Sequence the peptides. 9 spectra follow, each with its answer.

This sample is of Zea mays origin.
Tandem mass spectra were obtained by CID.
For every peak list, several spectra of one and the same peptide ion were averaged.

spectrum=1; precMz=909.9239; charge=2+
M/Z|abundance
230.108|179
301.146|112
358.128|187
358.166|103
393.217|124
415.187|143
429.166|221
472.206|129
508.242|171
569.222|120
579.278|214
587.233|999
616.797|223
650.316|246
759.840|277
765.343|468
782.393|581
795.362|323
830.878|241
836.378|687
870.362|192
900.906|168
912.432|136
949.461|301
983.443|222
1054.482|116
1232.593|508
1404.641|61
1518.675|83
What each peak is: 393.217 y3 +FAR; 508.242 y4 +D; 579.278 y5 +A; 650.316 y6 +A; 765.343 y7 +D; 836.378 y8 +A; 949.461 y9 +L; 1232.593 y11 +PW; 616.797 y11++; 1404.641 y13 +GD; 1518.675 y15 +GG; 759.840 y15++; 795.362 y16++ +A; 830.878 y17++ +A; 230.108 b3 +SAA; 301.146 b4 +A; 358.166 b5 +G; 415.187 b6 +G; 472.206 b7 +G; 587.233 b8 +D; 870.362 b10 +PW; 983.443 b11 +L; 1054.482 b12 +A; 569.222 b8-H2O; 900.906 prec-H2O++
Potential peptides: {"SAAAGGGDPWLADAADFAR": 0.99}

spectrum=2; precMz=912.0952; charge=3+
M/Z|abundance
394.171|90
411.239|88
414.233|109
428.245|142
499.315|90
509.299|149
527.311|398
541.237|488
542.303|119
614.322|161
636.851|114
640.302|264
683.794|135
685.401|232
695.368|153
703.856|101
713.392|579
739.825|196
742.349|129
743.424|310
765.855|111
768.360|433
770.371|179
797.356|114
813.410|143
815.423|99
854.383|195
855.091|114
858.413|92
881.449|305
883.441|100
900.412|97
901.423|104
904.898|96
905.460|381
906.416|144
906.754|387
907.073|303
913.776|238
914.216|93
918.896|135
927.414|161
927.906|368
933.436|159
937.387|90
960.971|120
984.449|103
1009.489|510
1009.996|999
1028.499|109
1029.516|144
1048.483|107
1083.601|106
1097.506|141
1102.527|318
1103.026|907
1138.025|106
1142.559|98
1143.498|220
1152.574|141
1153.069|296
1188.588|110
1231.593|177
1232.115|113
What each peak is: 394.171 y3 +C(cam)SK; 541.237 y4 +F; 640.302 y5 +V; 768.360 y6 +Q; 881.449 y7 +L; 1028.499 y8 +F; 1142.559 y9 +N; 901.423 y15++; 770.371 b7; 933.436 b8 +Y; 739.825 b13++; 927.414 b16++ +NNF; 1097.506 b19++ +LQV; 918.896 b16-NH3++; 906.416 prec-NH3+++; 906.754 prec-NH3+++ M+1
Potential peptides: {"SDSRPNIYSQGC(cam)LNNFLQVFC(cam)SK": 0.90}

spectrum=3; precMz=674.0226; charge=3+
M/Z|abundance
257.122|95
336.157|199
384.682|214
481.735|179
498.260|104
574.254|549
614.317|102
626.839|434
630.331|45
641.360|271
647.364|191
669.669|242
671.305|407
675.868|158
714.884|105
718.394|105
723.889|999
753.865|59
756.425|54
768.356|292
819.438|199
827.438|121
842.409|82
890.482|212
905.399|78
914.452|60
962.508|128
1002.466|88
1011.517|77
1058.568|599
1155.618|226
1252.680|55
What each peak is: 647.364 y6; 718.394 y7 +A; 819.438 y8 +T; 890.482 y9 +A; 1058.568 y11 +PA; 1155.618 y12 +P; 1252.680 y13 +P; 626.839 y13++; 723.889 y15++ +PP; 574.254 b5; 671.305 b6 +P; 768.356 b7 +P; 630.331 y6-NH3; 714.884 y15-H2O++; 257.122 QQ internal
Potential peptides: {"SVQQMPPPPPAATAAQSTIK": 0.90}

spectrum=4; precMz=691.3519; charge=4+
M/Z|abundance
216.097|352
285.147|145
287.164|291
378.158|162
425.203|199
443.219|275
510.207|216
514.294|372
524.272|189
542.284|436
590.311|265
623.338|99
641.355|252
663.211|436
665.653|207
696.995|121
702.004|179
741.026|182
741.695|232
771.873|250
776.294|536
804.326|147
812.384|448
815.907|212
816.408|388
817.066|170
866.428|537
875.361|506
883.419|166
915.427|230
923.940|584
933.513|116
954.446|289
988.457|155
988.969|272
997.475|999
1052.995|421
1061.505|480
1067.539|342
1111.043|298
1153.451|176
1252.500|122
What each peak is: 812.384 y7; 883.419 y8 +A; 954.446 y9 +A; 1067.539 y10 +L; 815.907 y15++; 866.428 y16++ +T; 923.940 y17++ +D; 997.475 y18++ +F; 1061.505 y19++ +Q; 1111.043 y20++ +V; 741.026 y20+++; 216.097 b3 +SAG; 443.219 b6 +VAG; 542.284 b7 +V; 641.355 b8 +V; 771.873 y14-NH3++; 915.427 y17-NH3++; 988.457 y18-H2O++; 988.969 y18-NH3++; 1052.995 y19-NH3++; 425.203 b6-H2O; 524.272 b7-H2O; 623.338 b8-H2O; 514.294 a7; 285.147 GVAG internal; 816.408 y15++ M+1
Potential peptides: {"SAGVAGVVQFDTAQNHILAAGEDNHIK": 0.90}

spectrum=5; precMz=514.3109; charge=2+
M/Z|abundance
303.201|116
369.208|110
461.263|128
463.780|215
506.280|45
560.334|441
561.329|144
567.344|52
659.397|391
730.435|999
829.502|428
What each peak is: 303.201 y3 +GVK; 461.263 y5 +SA; 560.334 y6 +V; 659.397 y7 +V; 730.435 y8 +A; 829.502 y9 +V; 463.780 y10++ +P; 369.208 b4; 567.344 b6 +VV; 561.329 y6 M+1
Potential peptides: {"TPVAVVSAGVK": 0.99}

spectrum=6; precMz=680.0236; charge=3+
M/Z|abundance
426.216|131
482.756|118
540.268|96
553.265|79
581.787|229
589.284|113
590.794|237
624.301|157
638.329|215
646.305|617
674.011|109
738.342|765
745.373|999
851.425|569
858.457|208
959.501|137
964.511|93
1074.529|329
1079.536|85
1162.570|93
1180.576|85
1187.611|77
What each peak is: 589.284 y5; 646.305 y6 +G; 745.373 y7 +V; 858.457 y8 +I; 959.501 y9 +T; 1074.529 y10 +D; 1187.611 y11 +I; 553.265 b6; 624.301 b7 +A; 738.342 b8 +N; 851.425 b9 +I; 426.216 b9++; 964.511 b10 +I; 482.756 b10++; 1079.536 b11 +D; 540.268 b11++; 1180.576 b12 +T; 590.794 b12++; 1162.570 b12-H2O; 581.787 b12-H2O++; 638.329 b13-H2O++; 674.011 prec-H2O+++
Potential peptides: {"SHGASLANIIDTIVGNVNDK": 0.99}

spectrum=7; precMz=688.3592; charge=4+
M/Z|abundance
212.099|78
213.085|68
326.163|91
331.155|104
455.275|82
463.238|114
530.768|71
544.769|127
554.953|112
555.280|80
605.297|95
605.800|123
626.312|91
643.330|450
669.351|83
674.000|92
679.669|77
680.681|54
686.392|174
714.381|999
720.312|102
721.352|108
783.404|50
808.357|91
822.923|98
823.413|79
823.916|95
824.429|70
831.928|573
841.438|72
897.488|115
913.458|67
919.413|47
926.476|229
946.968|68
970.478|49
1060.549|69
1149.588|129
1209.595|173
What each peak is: 331.155 y3 +PTN; 643.330 y6 +PSK; 841.438 y8 +PT; 1209.595 y12; 605.297 y12++; 669.351 y13++ +K; 783.404 y15++ +DL; 831.928 y16++ +P; 554.953 y16+++; 913.458 y17++ +Y; 970.478 y18++ +N; 679.669 y19+++ +P; 714.381 b6; 463.238 b8++ +PN; 544.769 b9++ +Y; 626.312 y6-NH3; 823.413 y8-H2O; 822.923 y16-H2O++; 946.968 b17-NH3++; 686.392 a6; 212.099 PN internal; 213.085 PD internal; 326.163 PDL internal; 555.280 y16+++ M+1; 605.800 y12++ M+1; 824.429 y8-H2O M+1
Potential peptides: {"RPLSPYPNYPDLKPPSSPTPSKPTN": 0.90}

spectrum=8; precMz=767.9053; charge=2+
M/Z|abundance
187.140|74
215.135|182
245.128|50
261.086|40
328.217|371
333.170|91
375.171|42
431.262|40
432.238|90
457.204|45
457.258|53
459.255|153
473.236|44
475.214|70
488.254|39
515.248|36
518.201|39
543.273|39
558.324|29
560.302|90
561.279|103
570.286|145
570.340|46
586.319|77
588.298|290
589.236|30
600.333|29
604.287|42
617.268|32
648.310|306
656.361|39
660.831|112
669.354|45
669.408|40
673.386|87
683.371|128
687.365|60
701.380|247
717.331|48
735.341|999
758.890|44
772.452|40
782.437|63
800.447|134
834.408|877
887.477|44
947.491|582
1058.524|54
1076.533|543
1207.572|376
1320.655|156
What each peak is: 333.170 y3 +DAK; 432.238 y4 +V; 561.279 y5 +E; 648.310 y6 +S; 735.341 y7 +S; 834.408 y8 +V; 947.491 y9 +L; 1076.533 y10 +E; 1207.572 y11 +M; 604.287 y11++; 1320.655 y12 +L; 660.831 y12++; 215.135 b2 +TL; 328.217 b3 +L; 459.255 b4 +M; 588.298 b5 +E; 701.380 b6 +L; 800.447 b7 +V; 887.477 b8 +S; 543.273 y5-H2O; 717.331 y7-H2O; 1058.524 y10-H2O; 570.286 b5-H2O; 683.371 b6-H2O; 782.437 b7-H2O; 187.140 a2; 431.262 a4; 560.302 a5; 673.386 a6; 772.452 a7; 758.890 prec-H2O++; 245.128 LM internal; 261.086 ME internal; 473.236 MELV internal
Potential peptides: {"TLLMELVSSEVDAK": 0.99}

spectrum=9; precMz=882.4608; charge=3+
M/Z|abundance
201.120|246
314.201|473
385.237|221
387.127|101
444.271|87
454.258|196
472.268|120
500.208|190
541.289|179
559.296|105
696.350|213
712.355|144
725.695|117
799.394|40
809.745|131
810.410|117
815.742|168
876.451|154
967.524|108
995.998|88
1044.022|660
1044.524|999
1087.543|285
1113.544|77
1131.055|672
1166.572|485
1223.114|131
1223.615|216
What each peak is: 967.524 y9; 1044.022 y19++; 1087.543 y20++ +S; 1131.055 y21++ +S; 1166.572 y22++ +A; 1223.114 y23++ +L; 815.742 y23+++; 201.120 b2 +SL; 314.201 b3 +L; 385.237 b4 +A; 472.268 b5 +S; 559.296 b6 +S; 454.258 b5-H2O; 541.289 b6-H2O; 444.271 a5; 876.451 prec-H2O+++; 387.127 PC(cam)E internal; 500.208 PC(cam)EL internal; 712.355 PC(cam)ELLV internal; 1044.524 y19++ M+1; 1223.615 y23++ M+1
Potential peptides: {"SLLASSPC(cam)ELLVAAHESMYVLAGVK": 0.90}